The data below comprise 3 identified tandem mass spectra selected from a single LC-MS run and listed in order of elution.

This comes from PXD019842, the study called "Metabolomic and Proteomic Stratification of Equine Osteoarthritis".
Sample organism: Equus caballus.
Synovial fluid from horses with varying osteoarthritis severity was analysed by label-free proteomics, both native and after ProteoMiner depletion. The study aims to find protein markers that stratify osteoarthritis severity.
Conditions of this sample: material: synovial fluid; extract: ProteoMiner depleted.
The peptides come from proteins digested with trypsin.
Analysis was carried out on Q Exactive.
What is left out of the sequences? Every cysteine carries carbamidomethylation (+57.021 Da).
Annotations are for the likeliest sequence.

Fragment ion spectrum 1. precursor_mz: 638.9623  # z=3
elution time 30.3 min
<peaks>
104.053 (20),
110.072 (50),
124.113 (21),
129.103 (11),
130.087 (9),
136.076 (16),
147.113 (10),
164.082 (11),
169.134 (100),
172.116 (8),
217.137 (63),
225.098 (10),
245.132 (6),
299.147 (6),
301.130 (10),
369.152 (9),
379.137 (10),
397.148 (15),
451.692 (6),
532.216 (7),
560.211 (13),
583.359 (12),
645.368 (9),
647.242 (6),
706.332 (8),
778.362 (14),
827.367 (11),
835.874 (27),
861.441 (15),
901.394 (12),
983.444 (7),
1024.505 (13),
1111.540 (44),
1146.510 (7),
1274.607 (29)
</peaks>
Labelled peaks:
217.137 → a2
110.072 → imm(H)
1111.540 → y9
1274.607 → y10
835.874 → y14²⁺
104.053 → imm(M)
136.076 → imm(Y)
397.148 → N[Deamidated]GSH internal
861.441 → y7
778.362 → y13²⁺
1024.505 → y8
901.394 → y15²⁺
129.103 → y1-H2O
827.367 → y14-NH3²⁺
147.113 → y1
225.098 → SH internal
301.130 → HY internal
645.368 → y5
130.087 → y1-NH3
706.332 → y11²⁺
245.132 → b2
First choice: IMN[Deamidated]GSHYSYSENRVEK, 0.90
Elemental formula: C81H123N23O29S
Calculated monoisotopic mass: 1913.8578 Da
Matched intensity: 64%

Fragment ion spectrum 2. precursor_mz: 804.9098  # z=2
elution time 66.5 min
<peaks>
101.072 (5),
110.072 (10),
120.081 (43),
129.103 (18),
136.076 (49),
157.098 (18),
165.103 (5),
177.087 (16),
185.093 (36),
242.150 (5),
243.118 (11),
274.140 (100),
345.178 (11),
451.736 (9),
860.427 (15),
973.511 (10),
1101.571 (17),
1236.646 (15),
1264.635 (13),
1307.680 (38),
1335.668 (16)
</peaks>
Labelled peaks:
274.140 → y3
136.076 → imm(Y)
120.081 → imm(F)
1307.680 → a11
185.093 → PS internal
157.098 → PS-CO internal
1101.571 → b9
177.087 → y2
1335.668 → b11
860.427 → b7
1236.646 → a10
1264.635 → b10
345.178 → y4
973.511 → b8
101.072 → imm(Q)
242.150 → LQ internal
First choice: NDFDRLVLQYAPSA, 0.90
Elemental formula: C72H109N19O23
Calculated monoisotopic mass: 1607.7944 Da
Matched intensity: 88%
Termini: one end was not made by the enzyme

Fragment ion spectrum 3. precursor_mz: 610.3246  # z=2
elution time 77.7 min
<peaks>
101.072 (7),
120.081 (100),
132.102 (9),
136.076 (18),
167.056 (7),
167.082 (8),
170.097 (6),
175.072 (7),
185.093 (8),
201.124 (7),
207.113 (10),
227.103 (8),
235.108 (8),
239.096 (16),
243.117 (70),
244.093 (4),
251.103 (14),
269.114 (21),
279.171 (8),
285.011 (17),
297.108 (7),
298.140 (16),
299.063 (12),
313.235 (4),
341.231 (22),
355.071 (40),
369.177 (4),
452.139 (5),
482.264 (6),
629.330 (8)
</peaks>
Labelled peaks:
120.081 → imm(F)
298.140 → b3
132.102 → y1
279.171 → y2
629.330 → b6
101.072 → imm(Q)
482.264 → b5
369.177 → b4
First choice: APEALFQPSFL, 0.90
Elemental formula: C59H86N12O16
Calculated monoisotopic mass: 1218.6285 Da
Matched intensity: 33%
Termini: one end was not made by the enzyme